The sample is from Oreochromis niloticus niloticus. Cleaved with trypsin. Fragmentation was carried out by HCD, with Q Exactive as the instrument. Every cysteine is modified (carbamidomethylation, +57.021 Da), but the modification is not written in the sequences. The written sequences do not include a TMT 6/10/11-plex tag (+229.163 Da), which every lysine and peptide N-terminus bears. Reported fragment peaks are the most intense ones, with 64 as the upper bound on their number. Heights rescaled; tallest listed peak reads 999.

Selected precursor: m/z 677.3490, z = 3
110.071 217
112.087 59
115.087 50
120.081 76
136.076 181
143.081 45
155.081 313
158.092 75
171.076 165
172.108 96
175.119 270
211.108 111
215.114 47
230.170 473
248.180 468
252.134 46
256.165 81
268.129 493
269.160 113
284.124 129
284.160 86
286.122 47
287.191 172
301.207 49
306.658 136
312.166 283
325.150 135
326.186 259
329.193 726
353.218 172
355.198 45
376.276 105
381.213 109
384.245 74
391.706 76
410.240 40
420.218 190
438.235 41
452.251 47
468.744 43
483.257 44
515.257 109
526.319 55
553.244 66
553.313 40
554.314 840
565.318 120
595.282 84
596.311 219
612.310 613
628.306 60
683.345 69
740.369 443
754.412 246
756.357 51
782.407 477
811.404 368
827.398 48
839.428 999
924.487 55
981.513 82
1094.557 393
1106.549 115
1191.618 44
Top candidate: GPP[Oxidation]GPMGPP[Oxidation]GLAGAPGEPGR (confidence 70%)
Measured neutral mass: 2029.025 Da
Explained peaks:
| m/z | ion |
|---|---|
| 175.119 | y1 |
| 329.193 | y3 |
| 515.257 | y5 |
| 612.310 | y6 |
| 306.658 | y6++ |
| 683.345 | y7 |
| 740.369 | y8 |
| 811.404 | y9 |
| 924.487 | y10 |
| 981.513 | y11 |
| 1094.557 | y12 |
| 1191.618 | y13 |
| 596.311 | y13++ |
| 287.191 | b1 |
| 384.245 | b2 |
| 554.314 | b4 |
| 782.407 | b6 |
| 839.428 | b7 |
| 1106.549 | b10 |
| 158.092 | y1-NH3 |
| 215.114 | y2-NH3 |
| 312.166 | y3-NH3 |
| 595.282 | y6-NH3 |
| 526.319 | a4 |
| 754.412 | a6 |
| 143.081 | int. P[Oxidation]G-CO |
| 155.081 | int. GP |
| 171.076 | int. P[Oxidation]G |
| 211.108 | int. PP[Oxidation] |
| 268.129 | int. PP[Oxidation]G |
| 284.124 | int. PGE |
| 284.160 | int. P[Oxidation]GL |
| 286.122 | int. GPM |
| 325.150 | int. GPP[Oxidation]G |
| 355.198 | int. P[Oxidation]GLA |
| 381.213 | int. PP[Oxidation]GL |
| 452.251 | int. PP[Oxidation]GLA |
| 483.257 | int. P[Oxidation]GLAGA |
| 553.244 | int. PP[Oxidation]GPMG |
| 112.087 | Imm-R-NH3 |
| 230.170 | whole tag |